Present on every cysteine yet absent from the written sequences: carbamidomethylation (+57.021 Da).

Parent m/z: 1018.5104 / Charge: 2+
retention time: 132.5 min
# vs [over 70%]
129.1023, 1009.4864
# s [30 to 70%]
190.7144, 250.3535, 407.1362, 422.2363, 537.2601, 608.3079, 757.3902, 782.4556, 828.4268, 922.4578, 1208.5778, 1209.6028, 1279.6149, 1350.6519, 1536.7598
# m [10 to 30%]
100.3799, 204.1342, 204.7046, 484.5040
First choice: KLEEWAAAQSGSGIADFAGK - 99%
Modified residues: none
Molecular formula: C90H138N24O30
Calculated mass: 2035.0011 Da
Error: +2.5 ppm
Intensity explained: 74%
Bonds covered: 10 of 19
Neutral mass: 2035.006 Da
Order not fixed by the main ion series: K1-E4, A8-Q9, G11-I14, F17-A18, G19-K20
Matched peaks: y11+ 1009.4864, y1-H2O+ 129.1023, y15+ 1350.6519, y14+ 1279.6149, y13+ 1208.5778, y4+ 422.2363, b7+ 828.4268, b6+ 757.3902, y6+ 608.3079, y16+ 1536.7598, y5+ 537.2601, y10+ 922.4578, y2+ 204.1342

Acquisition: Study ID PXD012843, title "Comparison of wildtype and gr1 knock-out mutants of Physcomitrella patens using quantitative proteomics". The sample is from Physcomitrium patens. Recorded for this sample: material: protonema; treatment: high light; time: 1 h; mixed genotypes: wild type background (plastid roGFP2 sensor line) and gr1 knockout. Cleavage enzyme: trypsin. Mass spectrometer: Q Exactive. Fragmentation method: HCD.